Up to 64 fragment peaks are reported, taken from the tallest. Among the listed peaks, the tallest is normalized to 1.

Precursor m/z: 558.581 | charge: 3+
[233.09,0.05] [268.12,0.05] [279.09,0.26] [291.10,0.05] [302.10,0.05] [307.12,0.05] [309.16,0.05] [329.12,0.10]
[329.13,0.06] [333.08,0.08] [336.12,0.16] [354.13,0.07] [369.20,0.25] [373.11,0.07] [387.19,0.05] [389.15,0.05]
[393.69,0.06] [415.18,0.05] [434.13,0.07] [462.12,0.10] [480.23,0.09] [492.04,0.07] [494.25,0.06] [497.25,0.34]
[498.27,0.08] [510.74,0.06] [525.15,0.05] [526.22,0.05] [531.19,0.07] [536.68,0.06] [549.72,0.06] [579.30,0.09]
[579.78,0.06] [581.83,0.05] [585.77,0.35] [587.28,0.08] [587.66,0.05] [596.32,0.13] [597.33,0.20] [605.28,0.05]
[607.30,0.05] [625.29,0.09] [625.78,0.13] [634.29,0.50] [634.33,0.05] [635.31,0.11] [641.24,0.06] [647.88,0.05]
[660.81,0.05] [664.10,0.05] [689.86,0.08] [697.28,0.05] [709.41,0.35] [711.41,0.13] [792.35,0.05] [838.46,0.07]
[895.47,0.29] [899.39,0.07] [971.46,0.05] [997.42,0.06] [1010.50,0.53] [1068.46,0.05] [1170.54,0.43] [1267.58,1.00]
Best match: YDGAPC(+57.02)DGEIVQHGR (confidence 0.99)
Elemental formula: C69H104N22O25S; Matched intensity: 67%; Source protein: LOW QUALITY PROTEIN: A disintegrin and metalloproteinase with thrombospondin motifs adt-1-like (LOC113076415, A0A6P6N9D3); Residues: 344-358; Observed mass: 1672.721 Da; Order taken from the database: Y1-D2, H13-R15
Labelled peaks: {"b2+": 279.09, "int(DGE)": 302.10, "int(APC(+57.02))": 329.12, "b3+": 336.12, "y3+": 369.20, "int(PC(+57.02)D)": 373.11, "b4-H2O+": 389.15, "int(DGEI)": 415.18, "y4-NH3+": 480.23, "y4+": 497.25, "y5-NH3+": 579.30, "y10++": 585.77, "y5+": 596.32, "y11-H2O++": 625.29, "y11-NH3++": 625.78, "y11++": 634.29, "y12-H2O++": 660.81, "y6+": 709.41, "y7+": 838.46, "y8+": 895.47, "y9+": 1010.50, "y10+": 1170.54, "y11+": 1267.58}

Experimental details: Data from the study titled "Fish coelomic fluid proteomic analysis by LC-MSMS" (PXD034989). The proteins underwent trypsin digestion. Recorded on timsTOF Pro.